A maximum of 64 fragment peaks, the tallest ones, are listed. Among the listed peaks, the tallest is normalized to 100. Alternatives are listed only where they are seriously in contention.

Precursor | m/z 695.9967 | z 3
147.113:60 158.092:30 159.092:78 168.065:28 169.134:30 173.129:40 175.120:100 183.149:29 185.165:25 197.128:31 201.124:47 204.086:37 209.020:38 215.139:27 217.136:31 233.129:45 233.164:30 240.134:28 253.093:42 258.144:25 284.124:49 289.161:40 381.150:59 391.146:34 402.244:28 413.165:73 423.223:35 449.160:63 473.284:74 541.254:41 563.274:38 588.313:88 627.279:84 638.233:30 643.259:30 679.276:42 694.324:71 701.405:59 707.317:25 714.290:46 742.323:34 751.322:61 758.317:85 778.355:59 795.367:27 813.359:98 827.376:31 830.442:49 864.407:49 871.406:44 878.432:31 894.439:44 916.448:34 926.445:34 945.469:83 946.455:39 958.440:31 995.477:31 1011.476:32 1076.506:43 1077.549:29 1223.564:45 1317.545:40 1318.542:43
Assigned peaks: 147.113 y1, 169.134 a2, 197.128 b2, 258.144 y2-H2O, 284.124 int. PAD, 413.165 int. PADE, 423.223 y3, 627.279 y5, 643.259 int. PADETE, 694.324 y6-CH4SO, 742.323 b7, 758.317 y6, 813.359 b8, 871.406 y7, 894.439 y8-CH4SO, 926.445 b9, 958.440 y8
Ranked matches:
  VPADETEALTTSLMGM[Oxidation]FEK	0.98
Chemical formula: C89H144N20O33S2; Monoisotopic mass: 2084.9646 Da; Error: +1.8 ppm; Bonds covered: 10 of 18; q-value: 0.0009; Protein: Rab GDP dissociation inhibitor (M513_01749, A0A085MJ42); Organism: Trichuris suis; Neutral mass: 2084.968 Da

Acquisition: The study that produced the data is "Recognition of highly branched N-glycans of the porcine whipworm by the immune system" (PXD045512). Material from Trichuris suis was analysed. The protease used was trypsin. Run on Q Exactive.